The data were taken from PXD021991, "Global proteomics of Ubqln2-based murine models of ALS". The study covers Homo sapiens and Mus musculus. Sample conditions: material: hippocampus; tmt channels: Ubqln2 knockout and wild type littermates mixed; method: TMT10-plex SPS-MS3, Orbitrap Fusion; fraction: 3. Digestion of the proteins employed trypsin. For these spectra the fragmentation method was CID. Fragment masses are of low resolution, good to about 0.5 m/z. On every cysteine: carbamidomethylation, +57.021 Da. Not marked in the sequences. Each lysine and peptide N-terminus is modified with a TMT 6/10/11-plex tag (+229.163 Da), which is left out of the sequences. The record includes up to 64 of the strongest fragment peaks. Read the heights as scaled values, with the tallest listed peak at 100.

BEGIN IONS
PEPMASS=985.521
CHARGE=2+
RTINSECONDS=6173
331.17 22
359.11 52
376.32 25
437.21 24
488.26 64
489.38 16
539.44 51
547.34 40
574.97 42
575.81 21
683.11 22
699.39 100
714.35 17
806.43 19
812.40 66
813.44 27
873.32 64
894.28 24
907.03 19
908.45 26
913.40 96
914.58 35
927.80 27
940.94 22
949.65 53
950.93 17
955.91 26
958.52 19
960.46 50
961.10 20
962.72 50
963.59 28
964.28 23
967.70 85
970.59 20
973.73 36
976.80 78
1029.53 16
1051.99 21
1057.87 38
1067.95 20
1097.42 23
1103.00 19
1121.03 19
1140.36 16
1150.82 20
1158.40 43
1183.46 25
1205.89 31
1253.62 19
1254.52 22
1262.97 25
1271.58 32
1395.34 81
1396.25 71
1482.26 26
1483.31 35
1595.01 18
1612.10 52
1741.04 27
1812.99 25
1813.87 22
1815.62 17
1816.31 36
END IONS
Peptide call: EESPSNLATLCYK (prob. 0.99)
PTMs: only the fixed ones; Formula: C80[13C]8H142N18[15N]2O28S; Calculated monoisotopic mass: 1969.0232 Da; Intensity explained: 54%; Bond coverage: 9 of 12; Observed mass: 1969.027 Da; Residues the ladder does not order: P4-N6, L7-A8
Assigned peaks: 376.32 [y1+ +K] | 539.44 [y2+ +Y] | 699.39 [y3+ +C] | 812.40 [y4+ +L] | 913.40 [y5+ +T] | 1097.42 [y7+ +LA] | 1395.34 [y10+ +PSN] | 1612.10 [y12+ +ES] | 806.43 [y12++] | 359.11 [b1+ +E] | 488.26 [b2+ +E] | 574.97 [b3+ +S] | 873.32 [b6+ +PSN] | 1158.40 [b9+ +LAT] | 1271.58 [b10+ +L] | 1140.36 [b9-H2O+] | 1253.62 [b10-H2O+] | 1254.52 [b10-NH3+] | 331.17 [a1+] | 547.34 [a3+] | 958.52 [a7+] | 1029.53 [a8+] | 976.80 [precursor-H2O++] | 489.38 [b2+ 13C] | 575.81 [b3+ 13C] | 813.44 [y4+ 13C] | 914.58 [y5+ 13C] | 1396.25 [y10+ 13C]